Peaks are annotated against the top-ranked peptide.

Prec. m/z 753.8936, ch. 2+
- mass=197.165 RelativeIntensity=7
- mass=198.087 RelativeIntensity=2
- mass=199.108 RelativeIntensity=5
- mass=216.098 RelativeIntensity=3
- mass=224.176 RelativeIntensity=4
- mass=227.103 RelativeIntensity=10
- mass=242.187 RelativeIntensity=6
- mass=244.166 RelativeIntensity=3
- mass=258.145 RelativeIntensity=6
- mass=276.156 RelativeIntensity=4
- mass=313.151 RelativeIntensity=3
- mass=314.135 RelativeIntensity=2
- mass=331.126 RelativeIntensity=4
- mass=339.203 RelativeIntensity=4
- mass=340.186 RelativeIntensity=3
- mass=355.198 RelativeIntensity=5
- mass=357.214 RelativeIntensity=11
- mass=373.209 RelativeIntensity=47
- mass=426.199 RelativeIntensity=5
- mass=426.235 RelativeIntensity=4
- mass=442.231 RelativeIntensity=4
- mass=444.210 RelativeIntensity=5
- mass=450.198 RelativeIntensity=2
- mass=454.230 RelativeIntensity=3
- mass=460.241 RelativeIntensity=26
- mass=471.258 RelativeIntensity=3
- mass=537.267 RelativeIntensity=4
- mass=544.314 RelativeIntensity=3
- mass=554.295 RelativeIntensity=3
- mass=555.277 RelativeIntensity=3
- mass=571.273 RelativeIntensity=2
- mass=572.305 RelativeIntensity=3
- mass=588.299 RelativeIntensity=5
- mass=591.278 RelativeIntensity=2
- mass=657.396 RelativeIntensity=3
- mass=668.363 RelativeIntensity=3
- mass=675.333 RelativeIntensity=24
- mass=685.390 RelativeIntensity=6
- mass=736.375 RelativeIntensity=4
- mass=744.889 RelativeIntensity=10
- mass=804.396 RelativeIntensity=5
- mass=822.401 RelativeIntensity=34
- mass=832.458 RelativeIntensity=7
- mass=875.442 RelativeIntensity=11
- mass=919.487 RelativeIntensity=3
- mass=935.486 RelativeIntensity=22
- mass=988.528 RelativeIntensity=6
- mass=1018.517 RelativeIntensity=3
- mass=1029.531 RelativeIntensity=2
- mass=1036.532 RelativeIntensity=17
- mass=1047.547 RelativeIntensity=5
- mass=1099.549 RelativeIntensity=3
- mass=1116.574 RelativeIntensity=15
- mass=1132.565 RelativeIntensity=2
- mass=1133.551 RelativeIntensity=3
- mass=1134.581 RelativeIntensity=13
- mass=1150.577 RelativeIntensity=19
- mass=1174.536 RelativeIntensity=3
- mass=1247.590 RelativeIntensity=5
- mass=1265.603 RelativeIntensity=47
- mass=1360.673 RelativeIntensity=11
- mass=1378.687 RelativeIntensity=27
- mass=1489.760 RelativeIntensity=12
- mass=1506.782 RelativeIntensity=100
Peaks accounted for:
  276.16 y2 +EK
  373.21 y3 +P
  460.24 y4 +S
  588.30 y5 +Q
  675.33 y6 +S
  822.40 y7 +F
  935.49 y8 +L
  1036.53 y9 +T
  1150.58 y10 +N
  1265.60 y11 +D
  1378.69 y12 +L
  242.19 b2 +KL
  357.21 b3 +D
  471.26 b4 +N
  572.31 b5 +T
  685.39 b6 +L
  832.46 b7 +F
  919.49 b8 +S
  1047.55 b9 +Q
  1134.58 b10 +S
  1360.67 b12 +PE
  258.15 y2-H2O
  355.20 y3-H2O
  442.23 y4-H2O
  571.27 y5-NH3
  804.40 y7-H2O
  1018.52 y9-H2O
  1132.57 y10-H2O
  1133.55 y10-NH3
  1247.59 y11-H2O
  224.18 b2-H2O
  339.20 b3-H2O
  340.19 b3-NH3
  454.23 b4-NH3
  554.30 b5-H2O
  555.28 b5-NH3
  668.36 b6-NH3
  1029.53 b9-H2O
  1116.57 b10-H2O
  544.31 a5
  657.40 a6
  744.89 prec-H2O^2
  1506.78 prec
  198.09 int. NT-H2O
  199.11 int. PE-CO
  216.10 int. NT
  227.10 int. PE
  313.15 int. QSP
  314.14 int. SPE
  331.13 int. DNT
  444.21 int. LDNT
  450.20 int. FSQS
Peptide candidates:
1. KLDNTLFSQSPEK	0.99
Error: +0.0 ppm | Matched intensity: 90% | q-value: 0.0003 | Protein: Methionine--tRNA ligase, cytoplasmic (MES1, P00958) | Position in protein: 657-669 | Neutral mass: 1505.773 Da | Peptide ends: one end was not made by the enzyme | Residues the ladder does not order: none

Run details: The sample originates from Saccharomyces cerevisiae. The sample: material: affinity pull-down eluate. The peptides come from proteins digested with trypsin. Mass spectrometer used: Orbitrap Fusion Lumos. These are deconvoluted peaks, so an ion of higher charge, the precursor included, can appear at its 1+ m/z.